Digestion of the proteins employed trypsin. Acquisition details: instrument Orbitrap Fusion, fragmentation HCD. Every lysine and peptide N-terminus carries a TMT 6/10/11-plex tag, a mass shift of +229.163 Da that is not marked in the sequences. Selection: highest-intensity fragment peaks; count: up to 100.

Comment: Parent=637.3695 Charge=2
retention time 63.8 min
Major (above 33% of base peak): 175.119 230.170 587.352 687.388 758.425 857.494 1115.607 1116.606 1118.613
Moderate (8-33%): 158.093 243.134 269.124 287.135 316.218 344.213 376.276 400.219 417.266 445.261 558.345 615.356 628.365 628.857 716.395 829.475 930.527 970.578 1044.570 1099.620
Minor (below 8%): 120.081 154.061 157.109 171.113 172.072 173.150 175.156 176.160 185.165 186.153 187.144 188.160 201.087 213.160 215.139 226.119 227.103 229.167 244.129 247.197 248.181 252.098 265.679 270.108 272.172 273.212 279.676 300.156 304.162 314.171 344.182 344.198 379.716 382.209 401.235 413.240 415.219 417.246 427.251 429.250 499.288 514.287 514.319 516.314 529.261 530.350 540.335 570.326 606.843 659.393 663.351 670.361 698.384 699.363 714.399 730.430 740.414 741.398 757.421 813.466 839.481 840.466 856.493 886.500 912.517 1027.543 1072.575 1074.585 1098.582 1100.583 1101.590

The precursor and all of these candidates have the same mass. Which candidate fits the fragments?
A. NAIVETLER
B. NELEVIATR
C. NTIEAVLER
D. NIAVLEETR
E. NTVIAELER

The peptide is NTIEAVLER (C). Matched b and y fragment ions: 8 for A, 4 for B, 16 for C, 4 for D and 10 for E.

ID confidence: 0.99
Matched peaks: 175.12 (y1 +R); 304.16 (y2 +E); 417.25 (y3 +L); 516.31 (y4 +V); 587.35 (y5 +A); 716.40 (y6 +E); 829.48 (y7 +I); 930.53 (y8 +T); 344.21 (b1 +N); 445.26 (b2 +T); 558.35 (b3 +I); 687.39 (b4 +E); 758.43 (b5 +A); 857.49 (b6 +V); 970.58 (b7 +L); 1099.62 (b8 +E); 157.11 (y1-H2O); 158.09 (y1-NH3); 287.14 (y2-NH3); 400.22 (y3-NH3); 499.29 (y4-NH3); 570.33 (y5-NH3); 698.38 (y6-H2O); 699.36 (y6-NH3); 912.52 (y8-H2O); 427.25 (b2-H2O); 540.34 (b3-H2O); 670.36 (b4-NH3); 740.41 (b5-H2O); 741.40 (b5-NH3); 839.48 (b6-H2O); 840.47 (b6-NH3); 316.22 (a1); 417.27 (a2); 530.35 (a3); 659.39 (a4); 730.43 (a5); 628.37 (precursor-H2O++); 628.86 (precursor-NH3++); 171.11 (int(AV)); 185.17 (int(VL-CO)); 187.14 (int(TI-CO)); 201.09 (int(EA)); 213.16 (int(VL)); 215.14 (int(TI)); 243.13 (int(IE)); 300.16 (int(EAV)); 314.17 (int(IEA)); 344.18 (int(TIE)); 413.24 (int(IEAV)); 415.22 (int(TIEA)); 230.17 (tag ion)